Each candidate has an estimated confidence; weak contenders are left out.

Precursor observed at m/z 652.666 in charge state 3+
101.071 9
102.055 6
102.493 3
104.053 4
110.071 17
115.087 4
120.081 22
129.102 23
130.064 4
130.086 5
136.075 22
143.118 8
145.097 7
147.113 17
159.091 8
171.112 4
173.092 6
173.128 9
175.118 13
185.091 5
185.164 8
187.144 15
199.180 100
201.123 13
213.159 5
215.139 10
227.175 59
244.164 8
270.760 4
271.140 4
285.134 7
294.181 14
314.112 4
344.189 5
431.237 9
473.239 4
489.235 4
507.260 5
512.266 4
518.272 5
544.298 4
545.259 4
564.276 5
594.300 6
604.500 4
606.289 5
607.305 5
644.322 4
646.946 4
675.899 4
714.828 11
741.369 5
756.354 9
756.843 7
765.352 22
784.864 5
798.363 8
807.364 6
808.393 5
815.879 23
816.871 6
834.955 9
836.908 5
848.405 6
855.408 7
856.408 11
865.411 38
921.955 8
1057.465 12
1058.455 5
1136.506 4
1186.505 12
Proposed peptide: IIVTTK[GG]ESDNFYHFK - 99%
Modified residues: a diglycine remnant of ubiquitin on K6 | Monoisotopic mass: 1954.9789 Da | Matched intensity: 69% | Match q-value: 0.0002 | Residues the ladder does not order: S8-D9
Identified fragments: 102.055 imm(E), 110.071 imm(H), 120.081 imm(F), 129.102 y1-H2O+, 130.086 y1-NH3+, 136.075 imm(Y), 147.113 y1+, 173.128 int VT-CO, 185.164 int IV-CO, 199.180 a2+, 201.123 int VT, 213.159 int IV, 227.175 b2+, 285.134 int HF, 294.181 y2+, 344.189 int TK[GG], 431.237 y3+, 594.300 y4+, 714.828 y10++, 741.369 y5+, 756.354 y11-H2O++, 756.843 y11-NH3++, 765.352 y11++, 807.364 y12-NH3++, 815.879 y12++, 855.408 y6+, 856.408 y13-H2O++, 865.411 y13++, 921.955 y14++, 1057.465 y8+, 1186.505 y9+

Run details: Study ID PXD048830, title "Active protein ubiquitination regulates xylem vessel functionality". The sample comes from Arabidopsis thaliana. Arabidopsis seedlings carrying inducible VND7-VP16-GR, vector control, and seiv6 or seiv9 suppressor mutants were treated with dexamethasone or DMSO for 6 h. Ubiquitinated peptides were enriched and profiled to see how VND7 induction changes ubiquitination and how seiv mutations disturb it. Recorded for this sample: material: seedling; treatment: dexamethasone (DEX); dose: 10 uM; time: 6 h; medium: Murashige and Skoog medium; extract: ubiquitin remnant (K-ε-GG) peptide immunoprecipitation. Digestion enzyme: trypsin. MS/MS on Q Exactive Plus, fragmentation by HCD.